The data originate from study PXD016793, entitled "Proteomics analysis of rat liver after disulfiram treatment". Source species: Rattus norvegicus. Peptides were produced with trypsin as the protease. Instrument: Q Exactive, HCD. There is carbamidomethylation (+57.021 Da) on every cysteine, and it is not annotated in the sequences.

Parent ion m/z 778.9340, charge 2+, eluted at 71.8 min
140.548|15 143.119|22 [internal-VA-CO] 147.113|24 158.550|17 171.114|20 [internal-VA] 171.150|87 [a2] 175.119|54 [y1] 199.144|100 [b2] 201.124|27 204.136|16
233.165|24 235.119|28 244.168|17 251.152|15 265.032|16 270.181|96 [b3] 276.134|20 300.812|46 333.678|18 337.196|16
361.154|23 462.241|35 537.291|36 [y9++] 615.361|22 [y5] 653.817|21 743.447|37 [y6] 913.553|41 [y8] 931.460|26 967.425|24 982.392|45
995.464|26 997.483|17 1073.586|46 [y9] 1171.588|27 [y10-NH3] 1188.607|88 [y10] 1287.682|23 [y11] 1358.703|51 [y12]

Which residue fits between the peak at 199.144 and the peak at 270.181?
The spacing comes out at 71.037. That corresponds to alanine (A), residue mass 71.037.

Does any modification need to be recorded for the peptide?
No reportable modification.

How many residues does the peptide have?
The peptide is 14 residues long.

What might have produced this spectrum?
VVAVDCGIKNNVIR
Confidence: 99%

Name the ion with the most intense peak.
That's b2 at m/z 199.144, in other words the first 2 residues (VV), charge 1+.

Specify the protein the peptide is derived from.
Carbamoyl-phosphate synthase [ammonia], mitochondrial (Cps1, P07756), residues 220 to 233.

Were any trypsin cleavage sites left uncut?
Total missed: 1 (after K9).

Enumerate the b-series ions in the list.
b2 and b3.